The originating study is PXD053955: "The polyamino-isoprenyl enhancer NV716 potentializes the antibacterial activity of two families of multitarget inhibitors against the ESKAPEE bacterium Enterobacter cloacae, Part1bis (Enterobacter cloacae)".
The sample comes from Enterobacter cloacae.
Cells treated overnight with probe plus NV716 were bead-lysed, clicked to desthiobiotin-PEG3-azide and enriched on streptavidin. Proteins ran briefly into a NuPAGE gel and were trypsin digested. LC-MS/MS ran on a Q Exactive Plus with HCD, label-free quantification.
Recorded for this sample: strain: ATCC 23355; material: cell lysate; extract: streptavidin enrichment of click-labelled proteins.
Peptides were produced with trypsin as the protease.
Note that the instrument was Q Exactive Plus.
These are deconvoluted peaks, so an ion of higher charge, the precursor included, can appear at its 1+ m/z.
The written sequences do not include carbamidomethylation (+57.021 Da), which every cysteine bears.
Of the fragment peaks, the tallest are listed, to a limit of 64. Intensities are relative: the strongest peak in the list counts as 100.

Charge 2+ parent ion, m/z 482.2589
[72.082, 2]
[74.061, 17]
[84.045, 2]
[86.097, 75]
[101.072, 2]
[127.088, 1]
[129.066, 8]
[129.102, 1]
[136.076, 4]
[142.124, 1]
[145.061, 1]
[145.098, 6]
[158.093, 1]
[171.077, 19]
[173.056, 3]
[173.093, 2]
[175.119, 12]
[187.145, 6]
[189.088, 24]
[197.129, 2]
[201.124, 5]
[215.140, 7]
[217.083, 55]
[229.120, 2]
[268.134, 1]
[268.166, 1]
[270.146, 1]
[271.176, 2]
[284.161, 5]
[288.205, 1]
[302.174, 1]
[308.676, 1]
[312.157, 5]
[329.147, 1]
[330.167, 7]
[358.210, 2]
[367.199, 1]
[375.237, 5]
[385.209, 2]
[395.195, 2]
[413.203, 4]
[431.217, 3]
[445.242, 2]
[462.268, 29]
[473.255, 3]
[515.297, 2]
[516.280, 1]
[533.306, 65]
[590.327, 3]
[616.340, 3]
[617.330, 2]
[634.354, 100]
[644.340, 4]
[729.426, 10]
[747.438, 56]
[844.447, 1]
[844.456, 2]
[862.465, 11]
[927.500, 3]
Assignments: 175.119 is y1; 288.205 is y2; 375.237 is y3; 462.268 is y4; 533.306 is y5; 634.354 is y6; 747.438 is y7; 862.465 is y8; 217.083 is b2; 330.167 is b3; 431.217 is b4; 158.093 is y1-NH3; 271.176 is y2-NH3; 358.210 is y3-NH3; 445.242 is y4-NH3; 515.297 is y5-H2O; 516.280 is y5-NH3; 616.340 is y6-H2O; 617.330 is y6-NH3; 308.676 is y6-H2O^2; 729.426 is y7-H2O; 844.456 is y8-H2O; 312.157 is b3-H2O; 413.203 is b4-H2O; 74.061 is a1; 189.088 is a2; 302.174 is a3; 473.255 is prec-H2O^2; 145.098 is internal TA-CO; 173.093 is internal TA; 187.145 is internal LT-CO; 197.129 is internal LT-H2O; 201.124 is internal SL; 215.140 is internal LT; 229.120 is internal DL; 86.097 is imm L/I
Interpretation: TDLTASSLR [firm]
Formula: C39H70N12O16
Theoretical neutral mass: 962.5033 Da
Error: -0.0 ppm
Share of listed intensity explained: 88%
Cleavages seen: 8 of 8
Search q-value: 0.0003
Stretches of unproven order: none